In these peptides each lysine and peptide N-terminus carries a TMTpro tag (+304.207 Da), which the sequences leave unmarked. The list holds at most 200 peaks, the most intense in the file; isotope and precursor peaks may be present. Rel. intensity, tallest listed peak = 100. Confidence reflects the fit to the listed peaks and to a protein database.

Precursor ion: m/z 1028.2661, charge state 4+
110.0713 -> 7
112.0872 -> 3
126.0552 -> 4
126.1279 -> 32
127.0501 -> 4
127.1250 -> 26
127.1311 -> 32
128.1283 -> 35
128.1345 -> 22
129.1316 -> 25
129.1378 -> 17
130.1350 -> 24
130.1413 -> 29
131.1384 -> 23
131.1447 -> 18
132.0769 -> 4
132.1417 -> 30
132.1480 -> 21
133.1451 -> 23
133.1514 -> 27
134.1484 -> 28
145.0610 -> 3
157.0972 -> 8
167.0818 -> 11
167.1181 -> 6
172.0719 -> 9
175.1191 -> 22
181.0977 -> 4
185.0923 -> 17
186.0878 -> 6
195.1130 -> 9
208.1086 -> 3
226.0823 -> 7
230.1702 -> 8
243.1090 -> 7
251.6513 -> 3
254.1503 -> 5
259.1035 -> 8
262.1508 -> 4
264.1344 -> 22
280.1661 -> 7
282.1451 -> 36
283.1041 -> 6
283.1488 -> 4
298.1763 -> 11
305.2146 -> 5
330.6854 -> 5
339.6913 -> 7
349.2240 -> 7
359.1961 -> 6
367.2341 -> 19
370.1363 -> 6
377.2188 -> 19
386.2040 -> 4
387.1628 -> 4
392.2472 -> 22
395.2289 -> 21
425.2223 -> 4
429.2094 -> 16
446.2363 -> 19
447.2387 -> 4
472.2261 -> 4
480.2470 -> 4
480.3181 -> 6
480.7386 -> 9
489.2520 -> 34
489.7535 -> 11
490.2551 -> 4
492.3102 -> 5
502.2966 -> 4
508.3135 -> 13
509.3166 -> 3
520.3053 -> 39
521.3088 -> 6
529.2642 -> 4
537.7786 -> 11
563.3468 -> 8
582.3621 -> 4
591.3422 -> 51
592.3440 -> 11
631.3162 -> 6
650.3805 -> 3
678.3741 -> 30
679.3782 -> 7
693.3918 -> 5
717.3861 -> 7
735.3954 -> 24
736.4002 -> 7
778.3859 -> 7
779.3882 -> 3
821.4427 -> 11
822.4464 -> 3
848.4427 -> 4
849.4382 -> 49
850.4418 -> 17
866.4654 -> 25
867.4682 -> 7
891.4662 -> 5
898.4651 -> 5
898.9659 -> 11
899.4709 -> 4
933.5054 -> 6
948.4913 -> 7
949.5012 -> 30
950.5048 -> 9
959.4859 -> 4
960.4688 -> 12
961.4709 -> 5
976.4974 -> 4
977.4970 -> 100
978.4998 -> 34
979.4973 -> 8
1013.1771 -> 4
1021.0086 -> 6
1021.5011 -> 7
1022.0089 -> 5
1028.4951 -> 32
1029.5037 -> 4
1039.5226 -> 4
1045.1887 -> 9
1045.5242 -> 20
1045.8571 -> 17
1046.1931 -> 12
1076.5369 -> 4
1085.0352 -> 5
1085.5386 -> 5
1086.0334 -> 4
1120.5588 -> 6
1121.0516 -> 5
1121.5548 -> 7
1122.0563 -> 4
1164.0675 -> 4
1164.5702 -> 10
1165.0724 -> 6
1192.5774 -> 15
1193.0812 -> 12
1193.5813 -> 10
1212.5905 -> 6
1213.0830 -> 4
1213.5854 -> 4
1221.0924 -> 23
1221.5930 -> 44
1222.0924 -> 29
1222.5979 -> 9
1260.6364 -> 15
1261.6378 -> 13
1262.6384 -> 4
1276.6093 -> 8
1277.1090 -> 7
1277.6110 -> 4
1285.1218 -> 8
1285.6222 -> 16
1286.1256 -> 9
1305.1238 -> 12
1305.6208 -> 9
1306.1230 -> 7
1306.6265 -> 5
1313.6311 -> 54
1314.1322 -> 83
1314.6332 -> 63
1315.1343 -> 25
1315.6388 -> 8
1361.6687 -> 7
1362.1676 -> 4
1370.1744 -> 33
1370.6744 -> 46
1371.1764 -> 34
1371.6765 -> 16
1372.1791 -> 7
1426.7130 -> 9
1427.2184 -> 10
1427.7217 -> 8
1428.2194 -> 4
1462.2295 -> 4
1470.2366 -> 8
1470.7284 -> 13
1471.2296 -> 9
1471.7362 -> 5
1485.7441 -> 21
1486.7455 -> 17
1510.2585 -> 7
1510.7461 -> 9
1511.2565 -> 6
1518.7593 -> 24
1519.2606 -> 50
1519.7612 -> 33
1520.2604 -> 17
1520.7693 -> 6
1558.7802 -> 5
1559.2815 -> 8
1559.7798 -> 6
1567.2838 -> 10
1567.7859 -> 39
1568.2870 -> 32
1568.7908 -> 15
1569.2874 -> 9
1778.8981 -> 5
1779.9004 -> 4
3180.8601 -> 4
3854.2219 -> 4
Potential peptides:
1. SQASGNQPPSILGQGGSAQNMGPRPGAPSQGLFGQPSSR, probability 0.99
Modified residues: only the fixed ones
Calculated mass: 4109.0422 Da
Error: -1.7 ppm
Intensity explained: 81%
Bonds covered: 29 of 38
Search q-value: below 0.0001
Protein match: Nuclear receptor coactivator 5 (NCOA5, Q9HCD5)
Protein positions: 477-515
Species: Homo sapiens
Precursor neutral mass: 4109.035 Da
Fragment ions:
b7	977.4970
y27++ isotope	1314.1322
y27++ 2nd isotope	1314.6332
y27++	1313.6311
b3	591.3422
y31++ isotope	1519.2606
b6	849.4382
y28++ isotope	1370.6744
y25++ isotope	1221.5930
b2	520.3053
internal PPS	282.1451
reporter ion	128.1283
b7 isotope	978.4998
y28++ 2nd isotope	1371.1764
y31++ 2nd isotope	1519.7612
y28++	1370.1744
reporter ion	127.1311
reporter ion	126.1279
reporter ion	132.1417
b4	678.3741
a7	949.5012
y25++ 2nd isotope	1222.0924
reporter ion	130.1413
reporter ion	134.1484
reporter ion	133.1514
reporter ion	127.1250
reporter ion	129.1316
y27++ 3rd isotope	1315.1343
b5	735.3954
reporter ion	130.1350
y31++	1518.7593
reporter ion	131.1384
y25++	1221.0924
reporter ion	133.1451
y1	175.1191
reporter ion	128.1345
internal PPS-H2O	264.1344
b1	392.2472
reporter ion	132.1480
y15	1485.7441
internal PPSI	395.2289
y32+++ isotope	1045.5242
y4	446.2363
reporter ion	131.1447
y31++ 3rd isotope	1520.2604
b6 isotope	850.4418
y15 isotope	1486.7455
internal PS	185.0923
reporter ion	129.1378
y32+++ 2nd isotope	1045.8571
y26++ isotope	1285.6222
y4-NH3	429.2094
y28++ 3rd isotope	1371.6765
y12	1260.6364
y24++	1192.5774
internal PPSIL	508.3135
y30++ isotope	1470.7284
y12 isotope	1261.6378
y27-NH3++	1305.1238
y32+++ 3rd isotope	1046.1931
b7-NH3	960.4688
y24++ isotope	1193.0812
b3 isotope	592.3440
internal PS-H2O	167.0818
internal PSI	298.1763
a6	821.4427
y29++ isotope	1427.2184
y32++	1567.2838
y24++ 2nd isotope	1193.5813
y29++	1426.7130
y32+++	1045.1887
a7 isotope	950.5048
internal GN	172.0719
y27-NH3++ isotope	1305.6208
internal PP	195.1130
y25++ 3rd isotope	1222.5979
y26++ 2nd isotope	1286.1256
y30++ 2nd isotope	1471.2296
internal SGN	259.1035
y26++	1285.1218
y32-NH3++ isotope	1559.2815
internal PS-CO	157.0972
y30++	1470.2366
y26-NH3++	1276.6093
a3	563.3468
b7 2nd isotope	979.4973
y29++ 2nd isotope	1427.7217
internal NQ	243.1090
b5 isotope	736.4002
y9	948.4913
internal PSI-H2O	280.1661
b4 isotope	679.3782
y7	778.3859
y27-NH3++ 2nd isotope	1306.1230
y26-NH3++ isotope	1277.1090
y22++ 2nd isotope	1121.5548
b5-H2O	717.3861
y32-NH3++ 2nd isotope	1559.7798
y22++	1120.5588
b2 isotope	521.3088
y6	631.3162
y20++	1021.0086
internal GQ	186.0878
internal PP-CO	167.1181
y30++ 3rd isotope	1471.7362
y21++ isotope	1085.5386
b7-NH3 isotope	961.4709
tag ion	305.2146
y21++	1085.0352
y22++ isotope	1121.0516
y18++	898.4651
y18-NH3	1778.8981
y32-NH3++	1558.7802
y8	891.4662
y27-NH3++ 3rd isotope	1306.6265
a2	492.3102
y29++ 3rd isotope	1428.2194
y4 isotope	447.2387
b7-H2O	959.4859
y21++ 2nd isotope	1086.0334
y2	262.1508
internal SGNQ	387.1628
internal SG-H2O	127.0501
y12 2nd isotope	1262.6384
internal SQGL	386.2040
y22++ 3rd isotope	1122.0563
y26-NH3++ 2nd isotope	1277.6110
b2-H2O	502.2966
y18-NH3 isotope	1779.9004
internal PPS isotope	283.1488
y23++	1164.0675
internal SG	145.0610
a6 isotope	822.4464
a4	650.3805
imm R-NH3	112.0872
y7 isotope	779.3882
internal PPSIL isotope	509.3166

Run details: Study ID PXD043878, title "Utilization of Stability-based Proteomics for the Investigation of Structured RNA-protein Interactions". Sample: Homo sapiens. Sample conditions: strain: LNCaP; material: nuclear lysate. Digestion was done with trypsin. Spectra were acquired by HCD fragmentation; the instrument was Orbitrap Exploris 480.